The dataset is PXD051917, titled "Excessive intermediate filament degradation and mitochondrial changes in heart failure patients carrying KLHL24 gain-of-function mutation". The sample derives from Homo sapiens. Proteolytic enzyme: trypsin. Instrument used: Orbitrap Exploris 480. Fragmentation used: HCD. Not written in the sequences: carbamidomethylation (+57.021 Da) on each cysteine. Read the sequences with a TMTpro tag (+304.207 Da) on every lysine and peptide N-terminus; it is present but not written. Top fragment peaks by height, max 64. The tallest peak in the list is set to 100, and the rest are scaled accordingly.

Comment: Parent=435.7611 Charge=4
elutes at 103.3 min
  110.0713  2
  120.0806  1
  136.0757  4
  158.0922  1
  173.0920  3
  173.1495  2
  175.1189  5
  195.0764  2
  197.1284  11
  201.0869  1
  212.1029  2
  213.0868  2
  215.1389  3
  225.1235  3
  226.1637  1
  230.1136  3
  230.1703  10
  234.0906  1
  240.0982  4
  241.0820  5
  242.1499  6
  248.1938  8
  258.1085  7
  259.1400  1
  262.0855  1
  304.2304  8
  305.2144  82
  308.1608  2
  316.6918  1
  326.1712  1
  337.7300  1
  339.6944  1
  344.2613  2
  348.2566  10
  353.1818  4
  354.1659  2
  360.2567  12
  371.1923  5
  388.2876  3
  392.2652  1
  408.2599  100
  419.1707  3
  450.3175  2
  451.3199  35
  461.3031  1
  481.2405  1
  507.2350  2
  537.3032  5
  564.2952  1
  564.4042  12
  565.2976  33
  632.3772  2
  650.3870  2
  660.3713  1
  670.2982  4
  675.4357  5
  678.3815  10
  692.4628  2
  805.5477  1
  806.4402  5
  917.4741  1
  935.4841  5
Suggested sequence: MELQEIQLK, probability 0.50; alternatively MEIQEIQLK, probability 0.50
Peak assignments (best match):
y1++ 226.1637
internal QE-CO 230.1136
internal QE-H2O 240.0982
internal LQ 242.1499
internal QE 258.1085
whole tag 305.2144
internal ELQ-H2O 353.1818
internal ELQ 371.1923
a1 408.2599
y1 451.3199
a2 537.3032
y2 564.4042
b2 565.2976
a3 650.3870
b3-H2O 660.3713
y3-NH3 675.4357
b3 678.3815
y3 692.4628
y4 805.5477
b4 806.4402
b5-H2O 917.4741
b5 935.4841